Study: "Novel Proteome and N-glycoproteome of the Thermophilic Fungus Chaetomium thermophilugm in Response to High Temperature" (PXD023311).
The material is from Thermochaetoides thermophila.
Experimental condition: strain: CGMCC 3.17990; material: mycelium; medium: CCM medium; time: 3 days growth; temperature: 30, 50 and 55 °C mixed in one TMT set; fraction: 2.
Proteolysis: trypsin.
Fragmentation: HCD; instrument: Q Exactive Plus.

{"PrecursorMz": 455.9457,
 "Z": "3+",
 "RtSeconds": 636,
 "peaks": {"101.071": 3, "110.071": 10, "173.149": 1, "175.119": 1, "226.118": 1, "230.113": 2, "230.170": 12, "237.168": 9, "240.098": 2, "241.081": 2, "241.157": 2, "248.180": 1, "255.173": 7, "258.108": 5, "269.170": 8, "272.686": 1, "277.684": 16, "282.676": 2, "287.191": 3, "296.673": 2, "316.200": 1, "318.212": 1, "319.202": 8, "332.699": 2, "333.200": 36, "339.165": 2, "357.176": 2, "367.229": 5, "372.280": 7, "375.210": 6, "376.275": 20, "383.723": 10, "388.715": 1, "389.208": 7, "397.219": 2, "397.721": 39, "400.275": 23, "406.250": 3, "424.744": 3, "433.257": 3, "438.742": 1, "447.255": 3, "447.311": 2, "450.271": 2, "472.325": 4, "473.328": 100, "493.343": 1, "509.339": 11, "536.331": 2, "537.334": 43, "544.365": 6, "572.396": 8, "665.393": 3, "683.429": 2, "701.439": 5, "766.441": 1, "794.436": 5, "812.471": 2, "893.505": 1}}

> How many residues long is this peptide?
A total of 8 residues.

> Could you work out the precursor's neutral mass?
1364.815 Da, calculated as (m/z − 1.00728) × 3.

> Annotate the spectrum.
473.328 y2; 537.334 b3; 397.721 b5 2+; 333.200 b4 2+; 400.275 b2; 376.275 y1; 230.170 whole tag; 509.339 a3; 110.071 immonium H; 237.168 y2 2+; 269.170 b3 2+; 572.396 y3; 372.280 a2; 389.208 b5-NH3 2+; 794.436 b5; 258.108 internal-QE; 701.439 y4; 287.191 b1; 665.393 b4; 406.250 y5-H2O 2+; 447.255 b6 2+; 101.071 immonium Q; 450.271 parent-NH3 3+; 230.113 internal-QE-CO; 240.098 internal-QE-H2O; 683.429 y4-H2O; 339.165 internal-QEV-H2O; 812.471 y5-NH3; 357.176 internal-QEV; 388.715 b5-H2O 2+; 438.742 b6-NH3 2+; 766.441 a5; 893.505 b6

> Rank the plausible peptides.
[TMT6plex]-GLHQEVPK[TMT6plex]
Certainty: firm
Alternatives: none close